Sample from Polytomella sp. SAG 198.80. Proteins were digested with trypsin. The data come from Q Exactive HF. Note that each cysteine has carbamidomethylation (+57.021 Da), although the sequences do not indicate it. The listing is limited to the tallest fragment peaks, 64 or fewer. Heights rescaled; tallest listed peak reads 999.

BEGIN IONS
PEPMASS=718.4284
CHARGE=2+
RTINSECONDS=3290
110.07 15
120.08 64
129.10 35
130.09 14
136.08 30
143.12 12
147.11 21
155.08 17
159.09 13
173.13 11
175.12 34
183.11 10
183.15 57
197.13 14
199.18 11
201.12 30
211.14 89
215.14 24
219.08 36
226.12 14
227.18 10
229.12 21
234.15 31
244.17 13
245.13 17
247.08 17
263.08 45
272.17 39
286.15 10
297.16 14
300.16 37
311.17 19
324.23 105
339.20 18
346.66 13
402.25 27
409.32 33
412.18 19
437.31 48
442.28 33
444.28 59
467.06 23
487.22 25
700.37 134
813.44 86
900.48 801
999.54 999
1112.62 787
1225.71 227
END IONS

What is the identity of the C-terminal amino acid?
Arginine (R).

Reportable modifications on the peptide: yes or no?
No, none to report.

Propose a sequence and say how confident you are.
LPIIVSLEELGPR
Estimated confidence: 99%

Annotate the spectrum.
| m/z | ion |
|---|---|
| 155.08 | int GP |
| 173.13 | int SL-CO |
| 175.12 | y1 |
| 183.11 | int SL-H2O |
| 183.15 | a2 |
| 199.18 | int II-CO |
| 201.12 | int SL |
| 211.14 | b2 |
| 227.18 | int II |
| 272.17 | y2 |
| 300.16 | int ELG |
| 324.23 | b3 |
| 409.32 | a4 |
| 437.31 | b4 |
| 442.28 | y4 |
| 700.37 | y6 |
| 813.44 | y7 |
| 900.48 | y8 |
| 999.54 | y9 |
| 1112.62 | y10 |
| 1225.71 | y11 |

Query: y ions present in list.
y1, y2, y4, y6, y7, y8, y9, y10 and y11.